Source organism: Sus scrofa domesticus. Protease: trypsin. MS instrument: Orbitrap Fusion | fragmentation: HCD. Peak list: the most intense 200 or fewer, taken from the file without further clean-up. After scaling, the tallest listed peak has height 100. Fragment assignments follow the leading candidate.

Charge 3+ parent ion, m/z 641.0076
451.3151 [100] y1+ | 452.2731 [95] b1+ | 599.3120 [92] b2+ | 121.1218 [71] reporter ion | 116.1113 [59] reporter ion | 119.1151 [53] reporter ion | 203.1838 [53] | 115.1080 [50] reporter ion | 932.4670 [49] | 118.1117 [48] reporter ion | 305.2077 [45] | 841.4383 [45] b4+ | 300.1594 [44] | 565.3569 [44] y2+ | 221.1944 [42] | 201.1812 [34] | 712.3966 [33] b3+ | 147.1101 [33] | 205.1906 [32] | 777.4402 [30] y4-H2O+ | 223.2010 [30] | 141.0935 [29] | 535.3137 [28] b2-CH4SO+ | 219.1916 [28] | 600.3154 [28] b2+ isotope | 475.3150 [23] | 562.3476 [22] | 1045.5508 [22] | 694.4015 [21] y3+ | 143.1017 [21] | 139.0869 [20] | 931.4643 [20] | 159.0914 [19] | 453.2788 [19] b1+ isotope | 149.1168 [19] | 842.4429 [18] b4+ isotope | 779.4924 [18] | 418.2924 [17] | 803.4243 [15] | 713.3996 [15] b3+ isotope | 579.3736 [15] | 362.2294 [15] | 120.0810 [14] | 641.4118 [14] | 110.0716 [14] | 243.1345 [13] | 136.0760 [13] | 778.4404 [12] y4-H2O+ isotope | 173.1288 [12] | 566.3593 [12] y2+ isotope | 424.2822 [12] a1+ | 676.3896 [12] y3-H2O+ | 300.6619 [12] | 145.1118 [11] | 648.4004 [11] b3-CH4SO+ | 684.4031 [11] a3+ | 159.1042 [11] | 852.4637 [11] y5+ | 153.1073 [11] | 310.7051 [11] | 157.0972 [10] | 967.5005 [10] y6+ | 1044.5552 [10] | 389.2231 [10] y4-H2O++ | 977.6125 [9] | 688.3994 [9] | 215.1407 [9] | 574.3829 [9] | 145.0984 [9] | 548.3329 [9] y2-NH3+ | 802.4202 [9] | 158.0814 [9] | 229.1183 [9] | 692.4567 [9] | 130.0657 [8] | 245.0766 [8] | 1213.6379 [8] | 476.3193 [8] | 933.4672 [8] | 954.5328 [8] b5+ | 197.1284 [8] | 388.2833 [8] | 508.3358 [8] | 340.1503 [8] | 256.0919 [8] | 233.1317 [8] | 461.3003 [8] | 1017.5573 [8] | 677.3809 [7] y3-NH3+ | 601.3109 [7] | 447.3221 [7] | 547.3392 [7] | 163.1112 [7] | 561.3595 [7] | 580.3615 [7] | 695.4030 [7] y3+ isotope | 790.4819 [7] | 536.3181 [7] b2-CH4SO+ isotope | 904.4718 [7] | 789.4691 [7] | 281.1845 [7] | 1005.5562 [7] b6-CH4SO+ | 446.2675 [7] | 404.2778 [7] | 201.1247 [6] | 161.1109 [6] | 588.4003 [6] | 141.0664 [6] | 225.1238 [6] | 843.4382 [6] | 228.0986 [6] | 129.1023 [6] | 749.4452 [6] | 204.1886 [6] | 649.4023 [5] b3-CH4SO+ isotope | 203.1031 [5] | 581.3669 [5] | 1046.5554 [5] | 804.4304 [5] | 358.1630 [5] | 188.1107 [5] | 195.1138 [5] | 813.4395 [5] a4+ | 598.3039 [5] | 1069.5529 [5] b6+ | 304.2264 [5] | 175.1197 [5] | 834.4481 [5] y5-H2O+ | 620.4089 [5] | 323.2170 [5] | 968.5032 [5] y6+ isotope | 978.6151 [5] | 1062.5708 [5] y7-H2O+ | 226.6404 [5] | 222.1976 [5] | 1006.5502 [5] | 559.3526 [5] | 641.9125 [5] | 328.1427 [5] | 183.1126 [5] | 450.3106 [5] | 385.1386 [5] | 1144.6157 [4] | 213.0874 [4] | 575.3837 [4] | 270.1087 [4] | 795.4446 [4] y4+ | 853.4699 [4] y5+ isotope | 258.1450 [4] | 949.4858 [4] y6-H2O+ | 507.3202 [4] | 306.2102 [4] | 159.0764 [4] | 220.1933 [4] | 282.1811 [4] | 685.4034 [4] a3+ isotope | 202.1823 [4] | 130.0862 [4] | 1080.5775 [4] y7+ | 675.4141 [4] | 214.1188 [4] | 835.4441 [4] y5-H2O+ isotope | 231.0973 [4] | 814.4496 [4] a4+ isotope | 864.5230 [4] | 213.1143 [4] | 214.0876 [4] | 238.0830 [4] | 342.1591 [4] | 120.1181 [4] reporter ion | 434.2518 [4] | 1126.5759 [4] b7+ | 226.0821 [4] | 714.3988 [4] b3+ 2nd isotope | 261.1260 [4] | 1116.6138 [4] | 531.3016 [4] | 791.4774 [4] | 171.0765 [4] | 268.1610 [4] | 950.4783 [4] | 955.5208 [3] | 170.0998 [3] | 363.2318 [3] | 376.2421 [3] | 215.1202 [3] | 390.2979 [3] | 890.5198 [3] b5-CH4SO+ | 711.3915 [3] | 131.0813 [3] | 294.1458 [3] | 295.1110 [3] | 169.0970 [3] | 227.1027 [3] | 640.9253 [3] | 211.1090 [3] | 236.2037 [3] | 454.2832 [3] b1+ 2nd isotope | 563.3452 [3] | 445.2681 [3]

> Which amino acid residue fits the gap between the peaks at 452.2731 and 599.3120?
The step is 147.0389; methionine (M) with oxidation has residue mass 147.0354 and matches it.

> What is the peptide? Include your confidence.
[iTRAQ8plex]-FM[Oxidation]IELDGTENK[iTRAQ8plex] - 99%

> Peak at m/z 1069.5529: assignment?
m/z 1069.5529 corresponds to b6+, i.e. the first 6 residues (FMIELD), charge 1+.

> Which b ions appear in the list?
b1, b2, b3, b4, b5, b6 and b7.

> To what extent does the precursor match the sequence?
The expected m/z is 641.0114, making the error -5.9 ppm.

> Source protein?
Beta-enolase (ENO3, Q1KYT0), residues 93 to 103; it is shared, with other genes numbering 2.